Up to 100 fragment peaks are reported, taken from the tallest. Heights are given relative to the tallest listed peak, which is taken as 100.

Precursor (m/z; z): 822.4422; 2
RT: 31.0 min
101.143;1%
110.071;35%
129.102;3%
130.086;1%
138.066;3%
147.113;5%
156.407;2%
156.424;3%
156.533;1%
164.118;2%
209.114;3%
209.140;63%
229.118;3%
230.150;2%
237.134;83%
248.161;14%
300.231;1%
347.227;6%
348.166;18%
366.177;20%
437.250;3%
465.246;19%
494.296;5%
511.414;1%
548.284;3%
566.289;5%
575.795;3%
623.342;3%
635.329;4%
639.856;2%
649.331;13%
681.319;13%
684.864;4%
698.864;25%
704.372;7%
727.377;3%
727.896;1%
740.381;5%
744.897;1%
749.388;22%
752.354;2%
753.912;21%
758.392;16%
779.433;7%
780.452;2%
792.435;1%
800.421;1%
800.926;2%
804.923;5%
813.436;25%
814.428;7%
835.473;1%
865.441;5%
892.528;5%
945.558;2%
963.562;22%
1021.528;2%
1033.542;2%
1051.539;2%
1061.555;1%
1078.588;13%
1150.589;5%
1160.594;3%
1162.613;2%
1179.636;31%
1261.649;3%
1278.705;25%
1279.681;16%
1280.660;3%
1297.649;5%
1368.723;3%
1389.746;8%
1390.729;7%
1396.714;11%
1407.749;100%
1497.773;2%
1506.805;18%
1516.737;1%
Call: HVEVTDAIREFVTK
Estimated confidence: very high, 99%
Molecular formula: C73H118N20O23 | Theoretical neutral mass: 1642.8679 Da | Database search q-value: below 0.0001 | Precursor neutral mass: 1642.870 Da | Order taken from the database: none
Peak labels: y12+ (1407.75), b2+ (237.13), a2+ (209.14), H immonium (110.07), y10+ (1179.64), p-H2O++ (813.44), y11+ (1278.71), b12++ (698.86), y8+ (963.56), b13++ (749.39), y13++ (753.91), b3+ (366.18), b4+ (465.25), y13+ (1506.81), b3-H2O+ (348.17), y2+ (248.16), b6+ (681.32), b11++ (649.33), y9+ (1078.59), b12+ (1396.71), y12-H2O+ (1389.75), y12-NH3+ (1390.73), y6+ (779.43), y12++ (704.37), y3+ (347.23), b5+ (566.29), y4+ (494.30), b10+ (1150.59), y1+ (147.11), b13-H2O++ (740.38), y7+ (892.53), b8+ (865.44), b11+ (1297.65), y1-H2O+ (129.10), a4+ (437.25), b10++ (575.80), b5-H2O+ (548.28), y5+ (623.34), a12+ (1368.72), int(VE) (229.12), b7+ (752.35), y11++ (639.86), y2-H2O+ (230.15), b13+ (1497.77), b9+ (1021.53), y10-NH3+ (1162.61), y8-H2O+ (945.56), y9-NH3+ (1061.56), y1-NH3+ (130.09), y13-H2O++ (744.90)

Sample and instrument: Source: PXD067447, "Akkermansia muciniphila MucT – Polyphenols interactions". organism=Akkermansia muciniphila ATCC BAA-835. Experimental condition: strain: MucT (ATCC BAA-835); material: cells; medium: basal medium; treatment: vehicle control; time: 12 h. Protease used: trypsin. The spectra come from Orbitrap Exploris 480, and fragmentation was by HCD.